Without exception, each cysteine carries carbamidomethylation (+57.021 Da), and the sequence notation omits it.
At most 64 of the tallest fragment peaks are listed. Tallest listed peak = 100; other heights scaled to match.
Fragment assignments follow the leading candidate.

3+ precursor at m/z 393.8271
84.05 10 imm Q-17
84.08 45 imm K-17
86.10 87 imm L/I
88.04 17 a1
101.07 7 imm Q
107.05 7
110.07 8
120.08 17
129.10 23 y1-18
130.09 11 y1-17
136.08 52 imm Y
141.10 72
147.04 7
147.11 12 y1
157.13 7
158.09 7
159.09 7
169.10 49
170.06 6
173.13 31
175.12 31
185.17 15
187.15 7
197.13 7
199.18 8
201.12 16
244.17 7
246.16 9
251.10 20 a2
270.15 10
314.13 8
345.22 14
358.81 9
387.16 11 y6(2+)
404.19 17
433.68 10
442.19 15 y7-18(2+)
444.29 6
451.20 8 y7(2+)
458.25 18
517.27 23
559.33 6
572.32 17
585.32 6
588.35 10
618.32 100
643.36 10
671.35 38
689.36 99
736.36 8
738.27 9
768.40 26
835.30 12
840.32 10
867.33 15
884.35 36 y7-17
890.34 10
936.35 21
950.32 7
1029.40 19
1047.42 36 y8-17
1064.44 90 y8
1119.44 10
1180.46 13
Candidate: DYQELMNTK, carrying a calcium ion in place of two protons (+37.947 Da) at an undetermined site
Posterior probability: 0.90
Could also be: none
Species: Homo sapiens | Neutral mass: 1178.459 Da

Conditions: The sample derives from Sordaria macrospora. Recorded for this sample: material: mycelium; medium: Sordaria Westergaard's medium with 50 nM biotin and 40 mg/L arginine; time: 4 days growth; treatment: biotin boost 10 µM, 30 min; extract: biotin affinity purification (Strep-Tactin). Protein cleavage by trypsin. Tandem mass spectra were obtained on Q Exactive HF. Fragments with a clear isotope pattern were recalculated as singly charged ions.